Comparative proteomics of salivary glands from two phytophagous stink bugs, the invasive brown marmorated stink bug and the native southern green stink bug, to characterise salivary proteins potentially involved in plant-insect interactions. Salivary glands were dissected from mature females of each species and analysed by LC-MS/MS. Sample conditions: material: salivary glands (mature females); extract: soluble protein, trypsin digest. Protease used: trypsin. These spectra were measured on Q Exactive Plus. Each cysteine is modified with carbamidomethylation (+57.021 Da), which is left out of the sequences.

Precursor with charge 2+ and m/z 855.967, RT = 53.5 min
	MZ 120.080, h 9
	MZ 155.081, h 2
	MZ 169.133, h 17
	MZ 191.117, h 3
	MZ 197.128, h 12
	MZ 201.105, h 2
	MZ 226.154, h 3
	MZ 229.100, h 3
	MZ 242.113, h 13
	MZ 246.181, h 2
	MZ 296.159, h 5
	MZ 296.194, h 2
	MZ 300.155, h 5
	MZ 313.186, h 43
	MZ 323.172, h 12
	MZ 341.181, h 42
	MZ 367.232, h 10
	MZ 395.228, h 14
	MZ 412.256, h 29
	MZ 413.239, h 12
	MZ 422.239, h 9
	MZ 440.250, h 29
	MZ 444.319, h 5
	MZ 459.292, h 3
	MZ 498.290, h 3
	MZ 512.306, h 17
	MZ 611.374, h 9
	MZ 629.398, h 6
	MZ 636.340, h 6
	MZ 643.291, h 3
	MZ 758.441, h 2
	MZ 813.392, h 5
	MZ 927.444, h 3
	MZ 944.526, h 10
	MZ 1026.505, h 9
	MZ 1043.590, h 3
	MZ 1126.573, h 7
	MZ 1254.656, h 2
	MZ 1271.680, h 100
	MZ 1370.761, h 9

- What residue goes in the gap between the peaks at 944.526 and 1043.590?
  The gap amounts to 99.064; the matching residue is valine (V) at residue mass 99.068.

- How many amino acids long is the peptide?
  Its length is 16 residues.

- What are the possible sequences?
  1. SGPVVPMVWEGLNVVK | high

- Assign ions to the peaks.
  y2 (246.181), y4 (459.292), y6 (629.398), y7 (758.441), y8 (944.526), y9 (1043.590), y11 (1271.680), y11++ (636.340), y12 (1370.761), b3 (242.113), b4 (341.181), b5 (440.250), y11-NH3 (1254.656), b4-H2O (323.172), b5-H2O (422.239), a4 (313.186), a5 (412.256), int(GP) (155.081), int(PV-CO) (169.133), int(PV) (197.128), int(PM-CO) (201.105), int(PM) (229.100), int(PVV) (296.194), int(EGL) (300.155), int(PMVWE) (643.291)